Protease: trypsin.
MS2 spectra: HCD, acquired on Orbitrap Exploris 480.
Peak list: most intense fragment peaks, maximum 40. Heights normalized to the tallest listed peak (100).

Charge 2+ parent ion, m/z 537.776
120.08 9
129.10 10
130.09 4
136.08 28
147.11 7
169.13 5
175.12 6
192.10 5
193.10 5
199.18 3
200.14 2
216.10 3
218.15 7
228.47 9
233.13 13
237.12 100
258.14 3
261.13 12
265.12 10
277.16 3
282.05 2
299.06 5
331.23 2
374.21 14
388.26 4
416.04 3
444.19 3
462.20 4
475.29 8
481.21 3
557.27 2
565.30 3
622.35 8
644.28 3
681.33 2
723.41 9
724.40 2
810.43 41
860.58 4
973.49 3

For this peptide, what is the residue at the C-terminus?
Lysine, symbol K.

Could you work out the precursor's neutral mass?
M = (m/z − 1.00728) × 2 = 1073.537 Da.

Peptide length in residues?
The peptide has 10 residues.

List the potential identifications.
* TYSTFSGLAK (0.99)

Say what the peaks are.
mz,ion
120.08,F immonium
129.10,y1-H2O+
130.09,y1-NH3+
136.08,Y immonium
147.11,y1+
200.14,y2-H2O+
218.15,y2+
237.12,a2+
258.14,int. SGL
265.12,b2+
331.23,y3+
388.26,y4+
475.29,y5+
622.35,y6+
723.41,y7+
810.43,y8+
973.49,y9+